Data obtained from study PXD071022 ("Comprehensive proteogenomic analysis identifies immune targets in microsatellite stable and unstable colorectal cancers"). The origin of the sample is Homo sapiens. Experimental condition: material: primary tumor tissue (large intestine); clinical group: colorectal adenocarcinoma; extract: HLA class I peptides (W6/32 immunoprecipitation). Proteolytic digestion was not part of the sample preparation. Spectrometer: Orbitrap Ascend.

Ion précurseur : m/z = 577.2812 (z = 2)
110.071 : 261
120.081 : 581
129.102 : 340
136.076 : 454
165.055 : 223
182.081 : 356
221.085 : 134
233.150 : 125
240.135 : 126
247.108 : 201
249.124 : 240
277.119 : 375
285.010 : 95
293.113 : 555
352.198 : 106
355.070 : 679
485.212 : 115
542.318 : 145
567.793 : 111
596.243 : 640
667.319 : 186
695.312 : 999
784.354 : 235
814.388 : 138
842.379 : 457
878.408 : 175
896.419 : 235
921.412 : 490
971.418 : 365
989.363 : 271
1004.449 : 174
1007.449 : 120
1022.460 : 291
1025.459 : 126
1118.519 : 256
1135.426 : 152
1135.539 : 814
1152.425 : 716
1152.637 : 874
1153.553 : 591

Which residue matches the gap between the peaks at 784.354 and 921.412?
Observed difference: 137.058. Matching residue: histidine (H). Residue mass: 137.059.

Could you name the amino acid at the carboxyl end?
Residue: leucine or isoleucine (L/I).

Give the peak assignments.
y2 233.150 | y7 896.419 | y8 1025.459 | b6 784.354 | b7 921.412 | b8 1022.460 | y3-H2O 352.198 | y7-H2O 878.408 | y8-H2O 1007.449 | b2-H2O 240.135 | b8-H2O 1004.449 | precursor 1153.553 | H immonium 110.071 | F immonium 120.081 | Y immonium 136.076

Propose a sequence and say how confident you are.
KETDFYHTL - secure, 99%

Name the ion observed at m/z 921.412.
The annotation at m/z 921.412 is b7, which stands for the first 7 residues (KETDFYH), charge 1+.